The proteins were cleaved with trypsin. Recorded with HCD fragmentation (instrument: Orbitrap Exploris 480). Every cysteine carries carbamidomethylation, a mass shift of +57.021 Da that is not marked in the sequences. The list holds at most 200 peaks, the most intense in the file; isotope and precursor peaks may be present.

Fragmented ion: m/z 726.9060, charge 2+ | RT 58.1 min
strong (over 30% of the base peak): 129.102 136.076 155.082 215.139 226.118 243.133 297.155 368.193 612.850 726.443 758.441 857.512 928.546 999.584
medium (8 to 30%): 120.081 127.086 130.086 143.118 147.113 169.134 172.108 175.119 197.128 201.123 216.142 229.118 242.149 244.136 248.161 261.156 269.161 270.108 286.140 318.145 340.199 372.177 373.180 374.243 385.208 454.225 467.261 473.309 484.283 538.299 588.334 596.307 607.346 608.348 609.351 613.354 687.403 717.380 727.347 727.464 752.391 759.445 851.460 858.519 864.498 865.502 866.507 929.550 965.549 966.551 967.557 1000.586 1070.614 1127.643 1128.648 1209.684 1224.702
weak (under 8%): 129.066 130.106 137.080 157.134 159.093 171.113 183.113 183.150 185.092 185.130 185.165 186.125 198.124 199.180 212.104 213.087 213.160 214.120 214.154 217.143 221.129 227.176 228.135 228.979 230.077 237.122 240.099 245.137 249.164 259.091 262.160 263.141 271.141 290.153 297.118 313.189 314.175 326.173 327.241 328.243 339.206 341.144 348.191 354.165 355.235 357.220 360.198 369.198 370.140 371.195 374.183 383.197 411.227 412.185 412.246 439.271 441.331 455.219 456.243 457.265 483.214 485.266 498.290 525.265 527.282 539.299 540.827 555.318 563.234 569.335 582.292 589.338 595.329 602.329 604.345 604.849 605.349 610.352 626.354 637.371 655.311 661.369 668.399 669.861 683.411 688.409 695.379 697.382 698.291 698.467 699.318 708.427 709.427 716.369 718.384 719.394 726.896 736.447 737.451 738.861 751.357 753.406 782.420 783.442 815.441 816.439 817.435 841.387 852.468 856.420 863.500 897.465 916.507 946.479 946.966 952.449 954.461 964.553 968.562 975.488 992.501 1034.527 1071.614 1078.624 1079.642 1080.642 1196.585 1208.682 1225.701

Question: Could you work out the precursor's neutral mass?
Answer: Multiplying (m/z − 1.00728) by 2 gives a neutral mass of 1451.797 Da.

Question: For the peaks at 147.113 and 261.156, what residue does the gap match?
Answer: The gap equals 114.043 and corresponds to asparagine (N), which has a residue mass of 114.043.

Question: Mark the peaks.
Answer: 226.118 -> int. PGA, 758.441 -> y7, 612.850 -> y13++, 928.546 -> y9, 129.102 -> y1-H2O, 368.193 -> int. PGAAA, 857.512 -> y8, 297.155 -> int. PGAA, 999.584 -> y10, 261.156 -> y2, 147.113 -> y1, 1127.643 -> y12, 613.354 -> y13++ M+1, 467.261 -> int. PGAAAV, 588.334 -> y5, 1070.614 -> y11, 687.403 -> y6, 374.243 -> y3, 385.208 -> int. VAVD, 130.086 -> y1-NH3, 473.309 -> y4, 929.550 -> y9 M+1, 759.445 -> y7 M+1, 201.123 -> a2, 242.149 -> int. AAV, 858.519 -> y8 M+1, 1000.586 -> y10 M+1, 1224.702 -> y13, 1128.648 -> y12 M+1, 229.118 -> b2, 596.307 -> b7, 270.108 -> int. DPG, 286.140 -> int. AVD, 454.225 -> b5, 555.318 -> y12-H2O++, 525.265 -> b6, 341.144 -> int. DPGA, 1071.614 -> y11 M+1, 1225.701 -> y13 M+1, 313.189 -> int. AAAV, 369.198 -> int. PGAAA M+1, 130.106 -> y1-H2O M+1, 589.338 -> y5 M+1, 383.197 -> b4, 695.379 -> b8, 271.141 -> int. GAAA, 688.409 -> y6 M+1, 326.173 -> b3, 214.120 -> int. AAA, 262.160 -> y2 M+1

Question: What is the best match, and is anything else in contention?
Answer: LDPGAAAVAVDVINK 99%

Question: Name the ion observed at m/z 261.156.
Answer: Ion: y2. m/z: 261.156. Corresponds to the last 2 residues (NK), charge 1+.